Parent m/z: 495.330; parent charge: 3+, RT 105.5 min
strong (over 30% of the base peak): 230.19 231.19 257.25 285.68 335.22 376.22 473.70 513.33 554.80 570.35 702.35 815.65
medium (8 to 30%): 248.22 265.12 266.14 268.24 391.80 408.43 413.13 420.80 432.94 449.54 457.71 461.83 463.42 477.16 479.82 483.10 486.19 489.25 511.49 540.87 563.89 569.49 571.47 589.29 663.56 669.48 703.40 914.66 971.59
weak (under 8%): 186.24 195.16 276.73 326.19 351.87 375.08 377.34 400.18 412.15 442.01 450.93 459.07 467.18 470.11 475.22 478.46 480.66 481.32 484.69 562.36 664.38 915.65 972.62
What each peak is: {"376.22": "y1", "513.33": "y2", "257.25": "y2++", "570.35": "y3", "285.68": "y3++", "669.48": "y4", "335.22": "y4++", "391.80": "y5++", "589.29": "b3", "702.35": "b4", "351.87": "b4++", "815.65": "b5", "408.43": "b5++", "914.66": "b6", "457.71": "b6++", "971.59": "b7", "486.19": "b7++", "554.80": "b8++", "377.34": "y1 isotope", "571.47": "y3 isotope", "703.40": "b4 isotope", "915.65": "b6 isotope", "972.62": "b7 isotope"}
ID: [TMT6plex]-VIFLLVGHK[TMT6plex] - likely; [TMT6plex]-IVFLLVGHK[TMT6plex] - unlikely
The evidence is split between these peptides.

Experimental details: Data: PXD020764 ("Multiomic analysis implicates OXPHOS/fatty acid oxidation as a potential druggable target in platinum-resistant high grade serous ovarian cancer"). Sampled organism(s): Homo sapiens. The sample: material: cells; health: high grade serous ovarian cancer; extract: acetyl-lysine peptide enrichment (acetylome); multiplexed conditions: cell line pairs (platinum-sensitive and resistant), carboplatin 8 h, 24 h or vehicle, plus bridge channel. Protein cleavage by trypsin. Setup: Orbitrap Fusion, CID. Fragment masses are of low resolution, good to about 0.5 m/z.